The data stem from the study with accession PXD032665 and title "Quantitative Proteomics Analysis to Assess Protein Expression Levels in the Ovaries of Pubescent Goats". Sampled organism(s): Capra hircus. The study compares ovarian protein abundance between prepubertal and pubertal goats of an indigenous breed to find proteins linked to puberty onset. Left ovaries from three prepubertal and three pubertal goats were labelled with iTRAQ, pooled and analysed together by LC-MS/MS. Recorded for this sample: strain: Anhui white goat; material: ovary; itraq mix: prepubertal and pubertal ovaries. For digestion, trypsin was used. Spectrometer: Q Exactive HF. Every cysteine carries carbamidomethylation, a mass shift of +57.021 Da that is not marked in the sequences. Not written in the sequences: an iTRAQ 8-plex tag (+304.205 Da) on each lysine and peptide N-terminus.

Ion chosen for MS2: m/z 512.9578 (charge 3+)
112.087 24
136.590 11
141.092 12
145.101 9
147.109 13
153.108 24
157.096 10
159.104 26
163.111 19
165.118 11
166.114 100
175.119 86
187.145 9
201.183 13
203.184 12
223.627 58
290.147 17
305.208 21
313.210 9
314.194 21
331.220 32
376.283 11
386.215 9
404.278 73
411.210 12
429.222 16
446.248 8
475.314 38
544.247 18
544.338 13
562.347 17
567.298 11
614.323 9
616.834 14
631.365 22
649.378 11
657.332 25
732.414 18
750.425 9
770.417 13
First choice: VASSTLLDDRR
Reliability: firm
Formula: C57[13C]7H113N20[15N]O22 | Monoisotopic mass: 1535.8574 Da | Error: -3.8 ppm | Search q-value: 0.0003 | Neutral mass: 1535.852 Da | Order taken from the database: L6-D8
Peak identities:
mz,ion
112.087,immonium R-NH3
166.114,y2++
175.119,y1
223.627,y3++
313.210,y2-H2O
314.194,y2-NH3
331.220,y2
376.283,a1
404.278,b1
429.222,y3-NH3
446.248,y3
475.314,b2
544.247,y4-NH3
544.338,b3-H2O
562.347,b3
567.298,y10++
631.365,b4-H2O
649.378,b4
657.332,y5-NH3
732.414,b5-H2O
750.425,b5
770.417,y6-NH3